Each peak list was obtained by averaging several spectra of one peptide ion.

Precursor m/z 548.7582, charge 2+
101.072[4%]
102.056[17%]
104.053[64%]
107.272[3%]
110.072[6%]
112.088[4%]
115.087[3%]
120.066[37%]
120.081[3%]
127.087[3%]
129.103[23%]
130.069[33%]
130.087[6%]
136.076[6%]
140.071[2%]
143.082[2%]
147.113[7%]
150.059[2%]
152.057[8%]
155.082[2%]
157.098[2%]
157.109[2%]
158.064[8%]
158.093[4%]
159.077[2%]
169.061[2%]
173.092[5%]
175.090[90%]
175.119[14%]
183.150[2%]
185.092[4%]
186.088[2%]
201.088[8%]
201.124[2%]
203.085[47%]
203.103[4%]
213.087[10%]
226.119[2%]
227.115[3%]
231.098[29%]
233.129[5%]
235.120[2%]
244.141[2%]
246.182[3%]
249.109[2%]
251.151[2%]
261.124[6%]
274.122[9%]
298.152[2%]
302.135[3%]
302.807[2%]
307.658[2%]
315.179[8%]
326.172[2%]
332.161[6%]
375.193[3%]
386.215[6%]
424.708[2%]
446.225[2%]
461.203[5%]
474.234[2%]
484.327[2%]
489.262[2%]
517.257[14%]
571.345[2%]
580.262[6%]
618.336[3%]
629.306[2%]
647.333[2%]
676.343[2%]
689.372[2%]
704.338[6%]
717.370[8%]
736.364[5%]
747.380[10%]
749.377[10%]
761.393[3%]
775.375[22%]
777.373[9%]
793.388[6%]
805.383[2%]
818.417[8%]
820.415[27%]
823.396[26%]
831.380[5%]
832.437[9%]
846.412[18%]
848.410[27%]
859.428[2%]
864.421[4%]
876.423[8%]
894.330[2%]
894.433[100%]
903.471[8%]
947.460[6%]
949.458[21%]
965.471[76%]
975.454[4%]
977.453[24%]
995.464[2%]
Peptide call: MAASRPYAET
Posterior probability: 99%
Elemental formula: C46H73N13O16S
Matched intensity: 71%
Bond coverage: 9 of 9
Species: Escherichia coli
Order not shown by the fragments: none
Peak assignments:
m/z 102.056: y1-H2O
m/z 104.053: M immonium
m/z 112.088: R-NH3 immonium
m/z 115.087: internal AA-CO
m/z 120.066: y1
m/z 136.076: Y immonium
m/z 143.082: internal AA
m/z 159.077: internal AS
m/z 173.092: internal AE-CO
m/z 175.090: a2
m/z 201.088: internal AE
m/z 203.085: b2
m/z 231.098: y2-H2O
m/z 233.129: internal PY-CO
m/z 244.141: internal SR
m/z 249.109: y2
m/z 261.124: internal PY
m/z 274.122: b3
m/z 302.135: y3-H2O
m/z 307.658: b6 2+
m/z 315.179: internal ASR
m/z 332.161: internal PYA
m/z 386.215: internal AASR
m/z 424.708: b8 2+
m/z 461.203: internal PYAE
m/z 474.234: y9-H2O 2+
m/z 489.262: a5
m/z 517.257: b5
m/z 580.262: y5
m/z 736.364: y6
m/z 749.377: a7
m/z 777.373: b7
m/z 805.383: y7-H2O
m/z 820.415: a8
m/z 823.396: y7
m/z 831.380: b8-NH3
m/z 848.410: b8
m/z 876.423: y8-H2O
m/z 894.433: y8
m/z 947.460: y9-H2O
m/z 949.458: a9
m/z 965.471: y9
m/z 977.453: b9

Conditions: Species sampled: Escherichia coli. Tandem mass spectra were obtained by HCD.